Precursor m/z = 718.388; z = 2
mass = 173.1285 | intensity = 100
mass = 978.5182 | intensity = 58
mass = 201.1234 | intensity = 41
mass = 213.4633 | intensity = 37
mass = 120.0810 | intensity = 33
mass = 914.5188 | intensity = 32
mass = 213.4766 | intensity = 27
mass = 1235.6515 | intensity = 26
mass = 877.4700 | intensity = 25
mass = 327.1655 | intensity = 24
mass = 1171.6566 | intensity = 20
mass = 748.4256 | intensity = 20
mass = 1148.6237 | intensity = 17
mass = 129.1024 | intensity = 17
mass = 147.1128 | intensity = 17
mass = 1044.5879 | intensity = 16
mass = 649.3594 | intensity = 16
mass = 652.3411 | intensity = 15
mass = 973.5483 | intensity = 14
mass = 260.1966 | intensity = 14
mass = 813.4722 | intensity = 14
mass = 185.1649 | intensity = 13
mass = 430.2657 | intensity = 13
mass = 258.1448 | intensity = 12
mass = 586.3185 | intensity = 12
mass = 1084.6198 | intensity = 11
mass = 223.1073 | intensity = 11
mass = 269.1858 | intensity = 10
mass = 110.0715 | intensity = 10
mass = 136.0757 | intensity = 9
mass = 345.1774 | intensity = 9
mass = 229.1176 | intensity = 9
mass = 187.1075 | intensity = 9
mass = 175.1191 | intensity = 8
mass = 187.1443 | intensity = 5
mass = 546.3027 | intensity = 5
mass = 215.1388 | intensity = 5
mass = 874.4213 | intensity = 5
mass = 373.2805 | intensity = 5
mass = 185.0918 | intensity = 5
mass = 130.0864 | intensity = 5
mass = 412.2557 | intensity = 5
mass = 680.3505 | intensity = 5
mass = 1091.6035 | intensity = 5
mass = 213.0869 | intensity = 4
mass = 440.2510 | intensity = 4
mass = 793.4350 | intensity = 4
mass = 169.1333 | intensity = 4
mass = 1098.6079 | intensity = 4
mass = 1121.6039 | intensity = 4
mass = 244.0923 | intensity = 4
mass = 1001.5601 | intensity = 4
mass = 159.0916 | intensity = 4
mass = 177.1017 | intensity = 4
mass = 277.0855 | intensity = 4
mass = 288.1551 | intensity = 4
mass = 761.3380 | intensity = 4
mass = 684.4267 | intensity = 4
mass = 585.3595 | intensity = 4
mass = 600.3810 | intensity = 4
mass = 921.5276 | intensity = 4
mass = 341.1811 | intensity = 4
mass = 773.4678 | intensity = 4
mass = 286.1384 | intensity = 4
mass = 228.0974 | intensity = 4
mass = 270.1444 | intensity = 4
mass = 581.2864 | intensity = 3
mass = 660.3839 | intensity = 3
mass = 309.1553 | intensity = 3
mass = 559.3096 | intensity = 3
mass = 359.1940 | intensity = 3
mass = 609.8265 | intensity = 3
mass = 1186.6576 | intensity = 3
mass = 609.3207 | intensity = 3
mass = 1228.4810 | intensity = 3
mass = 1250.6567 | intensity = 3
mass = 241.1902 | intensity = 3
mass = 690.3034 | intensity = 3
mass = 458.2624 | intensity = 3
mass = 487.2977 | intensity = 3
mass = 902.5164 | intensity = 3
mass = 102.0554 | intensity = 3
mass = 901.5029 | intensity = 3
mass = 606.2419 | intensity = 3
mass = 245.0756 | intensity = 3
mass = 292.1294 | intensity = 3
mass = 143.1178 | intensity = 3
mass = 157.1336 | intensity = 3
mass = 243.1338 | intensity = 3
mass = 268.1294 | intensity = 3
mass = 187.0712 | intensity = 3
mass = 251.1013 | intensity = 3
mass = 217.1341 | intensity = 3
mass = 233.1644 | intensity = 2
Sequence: SLSGLTEVM(ox)EILK
Match confidence: secure, 99%
Formula: C62H110N14O22S | Calculated mass: 1434.7640 Da | Matched intensity: 61% | Cleavages seen: 10 of 12 | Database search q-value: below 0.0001 | From protein: Bridge-like lipid transfer protein family member 3A (BLTP3A, Q6BDS2) | Species: Homo sapiens | Neutral mass: 1434.761 Da
Peak assignments: 147.1128 y1+ +K; 260.1966 y2+ +L; 373.2805 y3+ +I; 649.3594 y5+ +M(ox)E; 748.4256 y6+ +V; 877.4700 y7+ +E; 978.5182 y8+ +T; 1091.6035 y9+ +L; 546.3027 y9++; 1148.6237 y10+ +G; 1235.6515 y11+ +S; 201.1234 b2+ +SL; 288.1551 b3+ +S; 345.1774 b4+ +G; 458.2624 b5+ +L; 559.3096 b6+ +T; 129.1024 y1-H2O+; 130.0864 y1-NH3+; 585.3595 y5-CH4SO+; 684.4267 y6-CH4SO+; 813.4722 y7-CH4SO+; 914.5188 y8-CH4SO+; 1084.6198 y10-CH4SO+; 1171.6566 y11-CH4SO+; 609.3207 y11-H2O++; 270.1444 b3-H2O+; 327.1655 b4-H2O+; 440.2510 b5-H2O+; 173.1285 a2+; 430.2657 a5+; 187.1443 internal LT-CO; 215.1388 internal LT; 229.1176 internal EV; 243.1338 internal EI; 258.1448 internal LSG; 277.0855 internal M(ox)E; 359.1940 internal SGLT; 102.0554 imm(E); 609.8265 y11-H2O++ isotope

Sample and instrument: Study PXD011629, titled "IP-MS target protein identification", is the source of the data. Experimental condition: material: SDS-PAGE gel band of immunoprecipitate; treatment: immunoprecipitation with monoclonal antibody; extract: antibody pull-down, in-gel digest. Proteins were proteolysed with trypsin. How were the ions fragmented? By HCD.